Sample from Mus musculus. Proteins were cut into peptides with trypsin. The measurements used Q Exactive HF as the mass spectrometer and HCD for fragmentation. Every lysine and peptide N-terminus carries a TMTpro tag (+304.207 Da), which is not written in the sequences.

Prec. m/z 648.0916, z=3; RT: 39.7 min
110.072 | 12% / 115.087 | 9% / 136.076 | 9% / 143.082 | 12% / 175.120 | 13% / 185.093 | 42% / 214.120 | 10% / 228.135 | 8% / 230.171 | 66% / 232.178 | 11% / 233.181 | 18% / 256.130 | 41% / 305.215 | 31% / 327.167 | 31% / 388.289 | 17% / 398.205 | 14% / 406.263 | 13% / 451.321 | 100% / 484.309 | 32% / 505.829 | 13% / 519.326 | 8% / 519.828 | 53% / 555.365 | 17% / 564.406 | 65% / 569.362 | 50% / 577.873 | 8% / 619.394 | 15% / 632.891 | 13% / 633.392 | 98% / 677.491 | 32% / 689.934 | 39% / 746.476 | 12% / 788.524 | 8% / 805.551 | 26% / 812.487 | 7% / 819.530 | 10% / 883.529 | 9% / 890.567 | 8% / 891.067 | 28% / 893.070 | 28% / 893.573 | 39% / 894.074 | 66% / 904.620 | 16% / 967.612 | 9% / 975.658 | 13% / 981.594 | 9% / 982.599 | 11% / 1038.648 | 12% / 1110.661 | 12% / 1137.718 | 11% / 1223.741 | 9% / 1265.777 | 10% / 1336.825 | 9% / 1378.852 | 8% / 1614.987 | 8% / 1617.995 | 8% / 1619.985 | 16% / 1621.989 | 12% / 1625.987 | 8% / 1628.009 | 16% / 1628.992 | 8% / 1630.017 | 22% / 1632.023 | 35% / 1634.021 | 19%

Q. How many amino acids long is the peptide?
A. 9 amino acid residues.

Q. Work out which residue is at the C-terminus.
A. Residue: lysine (K).

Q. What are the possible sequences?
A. TKEAVQLLK (99%)

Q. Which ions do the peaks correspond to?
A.
mz,ion
451.32,y1
633.39,b6²⁺
564.41,y2
519.83,b4²⁺
569.36,b5²⁺
689.93,b7²⁺
484.31,b3²⁺
677.49,y3
305.22,tag ion
805.55,y4
904.62,y5
975.66,y6
406.26,b1
746.48,b8²⁺
1038.65,b4
1137.72,b5
1265.78,b6
967.61,b3
788.52,y4-NH3
228.14,int VQ
1378.85,b7